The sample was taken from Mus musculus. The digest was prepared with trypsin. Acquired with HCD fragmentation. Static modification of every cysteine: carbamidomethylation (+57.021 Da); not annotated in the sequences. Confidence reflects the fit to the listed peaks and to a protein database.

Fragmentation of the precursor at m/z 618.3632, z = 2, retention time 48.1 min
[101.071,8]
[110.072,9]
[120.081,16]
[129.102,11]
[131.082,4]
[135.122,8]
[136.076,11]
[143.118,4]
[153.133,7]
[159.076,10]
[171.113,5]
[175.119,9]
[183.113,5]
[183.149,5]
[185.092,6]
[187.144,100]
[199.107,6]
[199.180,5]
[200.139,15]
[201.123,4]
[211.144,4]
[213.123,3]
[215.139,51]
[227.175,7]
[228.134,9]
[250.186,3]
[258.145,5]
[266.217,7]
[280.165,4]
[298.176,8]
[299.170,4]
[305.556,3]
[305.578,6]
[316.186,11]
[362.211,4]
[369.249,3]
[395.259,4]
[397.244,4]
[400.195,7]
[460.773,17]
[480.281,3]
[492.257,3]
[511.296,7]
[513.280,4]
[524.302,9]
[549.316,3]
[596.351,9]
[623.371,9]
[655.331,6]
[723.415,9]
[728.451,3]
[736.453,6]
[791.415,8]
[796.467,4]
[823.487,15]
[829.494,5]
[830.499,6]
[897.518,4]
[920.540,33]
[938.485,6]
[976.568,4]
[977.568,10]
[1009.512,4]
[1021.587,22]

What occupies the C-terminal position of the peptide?
Lysine, i.e. K.

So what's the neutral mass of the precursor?
1234.712 Da, which is the difference m/z − 1.00728 multiplied by 2.

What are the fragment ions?
- 153.133: y1 +K[+6.0201]
- 266.217: y2 +L
- 395.259: y3 +E
- 524.302: y4 +E
- 623.371: y5 +V
- 736.453: y6 +L
- 823.487: y7 +S
- 920.540: y8 +P
- 460.773: y8 2+
- 1021.587: y9 +T
- 511.296: y9 2+
- 215.139: b2 +TI
- 316.186: b3 +T
- 135.122: y1-H2O
- 298.176: b3-H2O
- 187.144: a2
- 171.113: internal TP-CO
- 183.113: internal SL-H2O
- 185.092: internal PS
- 199.107: internal TP
- 201.123: internal SL
- 397.244: internal PSLV
- 655.331: internal PSLVEE

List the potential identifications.
- TITPSLVEELK[+6.0201], probability 0.99

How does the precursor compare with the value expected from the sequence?
m/z calculated: 618.3631. Resulting error: +0.2 ppm.

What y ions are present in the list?
y1, y2, y3, y4, y5, y6, y7, y8 and y9.